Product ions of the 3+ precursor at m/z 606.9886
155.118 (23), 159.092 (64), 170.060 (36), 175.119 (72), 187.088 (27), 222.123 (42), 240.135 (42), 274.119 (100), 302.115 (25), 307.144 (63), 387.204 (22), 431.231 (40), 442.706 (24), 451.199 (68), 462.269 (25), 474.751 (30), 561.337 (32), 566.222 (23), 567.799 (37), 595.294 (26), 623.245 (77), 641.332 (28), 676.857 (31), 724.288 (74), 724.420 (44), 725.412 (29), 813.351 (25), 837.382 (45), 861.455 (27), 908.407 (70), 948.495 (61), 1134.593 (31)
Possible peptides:
* [-17.0265]-QKQVAFSVSHYVSTVR, 0.99
PTMs: cyclisation to pyroglutamate on the N-terminus | Precursor mass error: +0.8 ppm | Source protein: Glutamate/aspartate transport protein (ABC superfamily, peri_bind) high affinity periplasmic solute-binding protein (gltI, Q1LEI1) | Protein positions: 125-140 | Precursor neutral mass: 1817.944 Da
Peak assignments:
| m/z | ion |
|---|---|
| 175.12 | y1 |
| 462.27 | y4 |
| 561.34 | y5 |
| 861.46 | y7 |
| 431.23 | y7^2 |
| 948.50 | y8 |
| 474.75 | y8^2 |
| 1134.59 | y10 |
| 567.80 | y10^2 |
| 641.33 | y11^2 |
| 676.86 | y12^2 |
| 240.14 | b2 |
| 222.12 | b2-H2O |

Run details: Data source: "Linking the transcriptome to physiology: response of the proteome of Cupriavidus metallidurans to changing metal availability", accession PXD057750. The sample was obtained from Cupriavidus metallidurans CH34. Recorded for this sample: medium: Tris-buffered mineral salt medium with sodium gluconate. The proteins had been digested by trypsin. The peptide ions were fragmented by HCD; the mass spectrometer was Orbitrap Exploris 480.